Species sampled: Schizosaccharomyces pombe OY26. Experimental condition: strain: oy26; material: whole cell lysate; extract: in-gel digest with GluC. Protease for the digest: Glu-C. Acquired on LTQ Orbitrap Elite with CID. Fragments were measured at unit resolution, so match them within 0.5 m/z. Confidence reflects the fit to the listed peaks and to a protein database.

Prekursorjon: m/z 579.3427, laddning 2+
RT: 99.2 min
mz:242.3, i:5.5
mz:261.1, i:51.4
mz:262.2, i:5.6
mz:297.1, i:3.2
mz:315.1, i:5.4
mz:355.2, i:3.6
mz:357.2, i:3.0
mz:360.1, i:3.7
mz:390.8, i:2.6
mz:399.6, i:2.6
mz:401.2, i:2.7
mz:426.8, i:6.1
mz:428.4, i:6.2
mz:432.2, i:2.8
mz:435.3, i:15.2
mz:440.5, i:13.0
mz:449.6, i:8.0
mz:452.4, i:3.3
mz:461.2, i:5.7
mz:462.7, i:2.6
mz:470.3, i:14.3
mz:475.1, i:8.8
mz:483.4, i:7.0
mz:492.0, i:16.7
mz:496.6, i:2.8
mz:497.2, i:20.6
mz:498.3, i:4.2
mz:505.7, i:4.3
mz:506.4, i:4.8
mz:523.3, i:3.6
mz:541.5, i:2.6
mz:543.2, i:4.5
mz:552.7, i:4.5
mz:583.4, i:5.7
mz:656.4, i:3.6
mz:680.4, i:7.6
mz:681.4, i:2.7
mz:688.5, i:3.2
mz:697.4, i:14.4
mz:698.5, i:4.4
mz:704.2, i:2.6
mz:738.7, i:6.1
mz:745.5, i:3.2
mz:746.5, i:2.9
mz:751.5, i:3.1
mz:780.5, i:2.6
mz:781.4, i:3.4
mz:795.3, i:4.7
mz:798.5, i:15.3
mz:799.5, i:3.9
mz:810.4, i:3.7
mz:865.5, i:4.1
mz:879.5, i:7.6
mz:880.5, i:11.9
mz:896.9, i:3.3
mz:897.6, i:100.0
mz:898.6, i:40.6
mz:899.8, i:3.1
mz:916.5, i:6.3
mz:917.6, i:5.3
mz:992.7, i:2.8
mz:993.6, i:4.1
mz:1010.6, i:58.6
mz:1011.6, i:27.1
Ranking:
1. LKLDLNTVLE	99%
Mods: none | Formula: C52H92N12O17 | Calculated mass: 1156.6703 Da | Error: +0.4 ppm | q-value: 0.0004 | Source protein: Adenylate kinase (adk1, P33075) | Order not shown by the fragments: L1-K2
Peak assignments:
b8: 897.6
b9: 1010.6
y2: 261.1
b8 isotope: 898.6
b9 isotope: 1011.6
b7: 798.5
b6: 697.4
b4: 470.3
b8-H2O^2: 440.5
b8-NH3: 880.5
b6-NH3: 680.4
b8-H2O: 879.5
y8: 916.5
b5: 583.4
b2: 242.3
b6 isotope: 698.5
b9-NH3: 993.6
b7 isotope: 799.5
y3: 360.1
b3: 355.2
b7-NH3: 781.4
b9-H2O: 992.7
b6-NH3 isotope: 681.4
b7-H2O: 780.5